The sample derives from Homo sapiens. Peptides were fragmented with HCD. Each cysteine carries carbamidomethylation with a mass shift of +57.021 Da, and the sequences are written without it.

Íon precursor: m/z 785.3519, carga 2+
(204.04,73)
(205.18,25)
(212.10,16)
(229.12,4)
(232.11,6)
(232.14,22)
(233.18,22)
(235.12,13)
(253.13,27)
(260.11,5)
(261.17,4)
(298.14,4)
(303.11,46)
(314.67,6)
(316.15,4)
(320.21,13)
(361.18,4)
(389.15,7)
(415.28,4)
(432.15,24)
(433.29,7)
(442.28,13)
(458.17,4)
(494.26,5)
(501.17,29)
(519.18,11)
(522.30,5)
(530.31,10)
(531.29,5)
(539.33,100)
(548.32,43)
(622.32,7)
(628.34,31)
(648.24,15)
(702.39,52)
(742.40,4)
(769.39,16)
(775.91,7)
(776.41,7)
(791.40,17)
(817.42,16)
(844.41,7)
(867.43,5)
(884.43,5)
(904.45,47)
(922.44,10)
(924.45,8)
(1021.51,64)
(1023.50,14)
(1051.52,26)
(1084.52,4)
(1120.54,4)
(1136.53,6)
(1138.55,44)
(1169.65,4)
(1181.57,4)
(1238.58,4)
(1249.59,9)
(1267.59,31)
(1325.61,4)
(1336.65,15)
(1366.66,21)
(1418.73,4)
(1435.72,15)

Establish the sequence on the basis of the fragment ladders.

The neutral mass calculated from the precursor m/z 785.3519 and charge 2+ is 1568.689 Da.

y series, read from the C-terminus, starting from water plus a proton (19.018):
y2 232.14: +213.12 = a gap that fits G + R, or N + V (order open)
y4 442.28: +210.14 = a gap that fits L/I + P (order open)
y5 539.33: +97.05 = P
y6 702.39: +163.06 = Y
y7 817.42: +115.03 = D
y8 904.45: +87.03 = S
y9 1051.52: +147.07 = F
y10 1138.55: +87.03 = S
y11 1267.59: +129.04 = E
y12 1366.66: +99.07 = V
Interval from the last y ion to the full peptide (MH+): 203.04 = C(+57.02) with the terminal +43.01

b ions: N-terminus first, starting mass one proton (1.007):
b1 204.04: +203.03 = C(+57.02) with the terminal +43.01
b2 303.11: +99.07 = V
b3 432.15: +129.04 = E
b4 519.18: +87.03 = S

Result: [Carbamyl]-CVESFSDYP<210.14><213.12>, incomplete where a mass is shown.

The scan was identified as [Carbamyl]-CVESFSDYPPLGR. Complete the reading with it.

PL accounts for the 210.14 gap (calc. 210.137).
GR accounts for the 213.12 gap (calc. 213.123).
Whole peptide: calculated 1568.693 Da, measured 1568.689.

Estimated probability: 99%
Annotation:
- 539.33: y5+
- 204.04: b1+
- 702.39: y6+
- 904.45: y8+
- 303.11: b2+
- 1138.55: y10+
- 1267.59: y11+
- 501.17: b4-H2O+
- 1051.52: y9+
- 432.15: b3+
- 232.14: y2+
- 1366.66: y12+
- 817.42: y7+
- 648.24: b5-H2O+
- 442.28: y4+
- 519.18: b4+
- 1249.59: y11-H2O+
- 522.30: y5-NH3+
- 316.15: int(VES)
- 229.12: int(VE)
- 1120.54: y10-H2O+
- 298.14: int(VES-H2O)